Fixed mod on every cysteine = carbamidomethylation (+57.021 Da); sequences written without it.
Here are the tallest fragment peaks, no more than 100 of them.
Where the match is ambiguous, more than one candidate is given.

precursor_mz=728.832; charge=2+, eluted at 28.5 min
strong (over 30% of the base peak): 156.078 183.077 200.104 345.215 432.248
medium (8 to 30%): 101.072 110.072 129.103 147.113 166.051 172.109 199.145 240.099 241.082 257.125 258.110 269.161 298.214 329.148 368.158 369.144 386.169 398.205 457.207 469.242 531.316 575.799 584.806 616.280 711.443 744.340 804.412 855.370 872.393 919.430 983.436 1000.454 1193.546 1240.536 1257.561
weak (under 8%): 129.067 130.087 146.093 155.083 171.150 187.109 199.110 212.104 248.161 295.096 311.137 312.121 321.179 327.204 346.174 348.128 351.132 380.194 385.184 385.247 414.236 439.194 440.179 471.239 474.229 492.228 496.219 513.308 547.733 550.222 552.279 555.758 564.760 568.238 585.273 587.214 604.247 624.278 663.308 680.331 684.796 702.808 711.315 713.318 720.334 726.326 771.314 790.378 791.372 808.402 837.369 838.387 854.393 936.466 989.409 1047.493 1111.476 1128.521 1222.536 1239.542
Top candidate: AQEQQQQM[+15.9949]AELH
Confidence: 99%
Chemical formula: C58H93N19O23S; Monoisotopic mass: 1455.6412 Da; Bonds covered: 10 of 11; Organism: Homo sapiens; Order taken from the database: A1-Q2
Peak identities: 156.078: y1 +H | 269.161: y2 +L | 398.205: y3 +E | 469.242: y4 +A | 616.280: y5 +M[+15.9949] | 744.340: y6 +Q | 872.393: y7 +Q | 1000.454: y8 +Q | 1128.521: y9 +Q | 564.760: y9++ | 1257.561: y10 +E | 200.104: b2 +AQ | 329.148: b3 +E | 457.207: b4 +Q | 585.273: b5 +Q | 713.318: b6 +Q | 380.194: y3-H2O | 552.279: y5-CH4SO | 726.326: y6-H2O | 808.402: y7-CH4SO | 854.393: y7-H2O | 855.370: y7-NH3 | 983.436: y8-NH3 | 1111.476: y9-NH3 | 555.758: y9-H2O++ | 1239.542: y10-H2O | 1240.536: y10-NH3 | 684.796: y11-NH3++ | 183.077: b2-NH3 | 311.137: b3-H2O | 312.121: b3-NH3 | 439.194: b4-H2O | 440.179: b4-NH3 | 568.238: b5-NH3 | 172.109: a2 | 240.099: QE-H2O internal | 257.125: QQ internal | 258.110: QE internal | 368.158: QEQ-H2O internal | 385.184: QQQ internal | 386.169: QEQ internal | 101.072: immonium Q | 110.072: immonium H

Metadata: Derived from Homo sapiens. The sample: method: Q Exactive, LC-MS/MS. Ions fragmented via HCD.